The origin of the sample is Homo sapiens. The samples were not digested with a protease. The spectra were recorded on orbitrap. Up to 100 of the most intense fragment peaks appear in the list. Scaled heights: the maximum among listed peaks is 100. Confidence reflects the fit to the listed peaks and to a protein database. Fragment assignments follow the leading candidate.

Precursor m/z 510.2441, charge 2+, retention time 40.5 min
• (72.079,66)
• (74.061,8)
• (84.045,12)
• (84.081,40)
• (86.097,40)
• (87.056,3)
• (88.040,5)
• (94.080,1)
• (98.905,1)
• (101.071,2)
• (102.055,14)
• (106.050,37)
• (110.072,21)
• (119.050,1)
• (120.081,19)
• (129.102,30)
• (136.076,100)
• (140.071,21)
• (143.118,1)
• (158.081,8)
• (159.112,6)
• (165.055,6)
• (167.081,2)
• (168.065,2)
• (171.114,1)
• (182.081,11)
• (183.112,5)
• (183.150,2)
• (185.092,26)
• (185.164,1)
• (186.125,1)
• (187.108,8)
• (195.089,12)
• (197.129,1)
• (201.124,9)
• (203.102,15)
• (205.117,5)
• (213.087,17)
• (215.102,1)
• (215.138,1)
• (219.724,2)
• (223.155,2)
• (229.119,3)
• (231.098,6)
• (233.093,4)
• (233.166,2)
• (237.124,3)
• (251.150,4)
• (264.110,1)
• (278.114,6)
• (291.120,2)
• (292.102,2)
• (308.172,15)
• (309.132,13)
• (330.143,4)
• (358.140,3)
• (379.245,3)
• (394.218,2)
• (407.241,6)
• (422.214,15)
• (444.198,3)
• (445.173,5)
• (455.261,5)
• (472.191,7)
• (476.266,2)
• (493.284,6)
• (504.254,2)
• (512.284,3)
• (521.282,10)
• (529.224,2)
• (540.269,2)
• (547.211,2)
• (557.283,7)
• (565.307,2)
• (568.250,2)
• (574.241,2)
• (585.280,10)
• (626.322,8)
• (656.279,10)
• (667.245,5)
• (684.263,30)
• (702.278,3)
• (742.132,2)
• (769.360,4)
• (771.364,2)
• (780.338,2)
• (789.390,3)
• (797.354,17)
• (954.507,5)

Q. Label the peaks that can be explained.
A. y1+ +S = 106.05; y2+ +V = 205.12; y4+ +HL = 455.26; y5+ +G = 512.28; y6+ +N = 626.32; y7+ +Y = 789.39; b2+ +ET = 231.10; b6+ = 702.28; y1-H2O+ = 88.04; y2-H2O+ = 187.11; y7-H2O+ = 771.36; b2-H2O+ = 213.09; b5-H2O+ = 547.21; b6-H2O+ = 684.26; b7-H2O+ = 797.35; a1+ = 102.06; a2+ = 203.10; GH internal = 195.09; HL-CO internal = 223.16; HL internal = 251.15; YN internal = 278.11; GHL internal = 308.17; NGH internal = 309.13; GHLV internal = 407.24; NGHL internal = 422.21; YNGH internal = 472.19; imm(V) = 72.08; imm(T) = 74.06; imm(E-H2O) = 84.05; imm(L/I) = 86.10; imm(N) = 87.06; imm(H) = 110.07; imm(Y) = 136.08

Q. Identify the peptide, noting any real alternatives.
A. ETYNGHLVS, firm, 99%